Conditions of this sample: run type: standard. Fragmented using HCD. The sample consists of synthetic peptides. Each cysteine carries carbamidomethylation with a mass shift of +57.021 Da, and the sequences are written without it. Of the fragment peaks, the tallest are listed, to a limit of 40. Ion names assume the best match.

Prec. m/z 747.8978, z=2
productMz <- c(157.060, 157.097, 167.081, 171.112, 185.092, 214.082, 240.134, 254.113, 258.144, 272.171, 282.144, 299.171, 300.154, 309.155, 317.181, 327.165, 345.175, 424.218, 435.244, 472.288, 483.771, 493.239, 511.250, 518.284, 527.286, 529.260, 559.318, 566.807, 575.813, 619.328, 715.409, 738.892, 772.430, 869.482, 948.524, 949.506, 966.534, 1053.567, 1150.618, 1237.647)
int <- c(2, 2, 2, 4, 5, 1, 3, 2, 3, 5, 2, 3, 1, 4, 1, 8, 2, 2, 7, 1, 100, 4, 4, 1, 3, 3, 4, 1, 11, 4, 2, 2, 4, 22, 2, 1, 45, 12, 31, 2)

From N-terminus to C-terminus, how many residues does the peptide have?
Its length is 16 residues.

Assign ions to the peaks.
272.171 -> y2 +PR, 472.288 -> y4 +SL, 559.318 -> y5 +S, 715.409 -> y7 +GV, 772.430 -> y8 +G, 869.482 -> y9 +P, 435.244 -> y9^2, 966.534 -> y10 +P, 483.771 -> y10^2, 1053.567 -> y11 +S, 527.286 -> y11^2, 1150.618 -> y12 +P, 575.813 -> y12^2, 1237.647 -> y13 +S, 619.328 -> y13^2, 171.112 -> b2 +LG, 258.144 -> b3 +S, 345.175 -> b4 +S, 529.260 -> b6 +PS, 948.524 -> y10-H2O, 949.506 -> y10-NH3, 518.284 -> y11-H2O^2, 566.807 -> y12-H2O^2, 240.134 -> b3-H2O, 327.165 -> b4-H2O, 424.218 -> b5-H2O, 511.250 -> b6-H2O, 317.181 -> a4, 738.892 -> prec-H2O^2, 157.097 -> internal GV, 167.081 -> internal SP-H2O, 185.092 -> internal SP, 282.144 -> internal PSP, 309.155 -> internal PPGG, 493.239 -> internal PSPPGG

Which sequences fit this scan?
LGSSPSPPGGVSSLPR, 99%

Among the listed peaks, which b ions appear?
b2, b3, b4 and b6.

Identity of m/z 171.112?
The peak at m/z 171.112 belongs to b2, i.e. the first 2 residues (LG), charge 1+.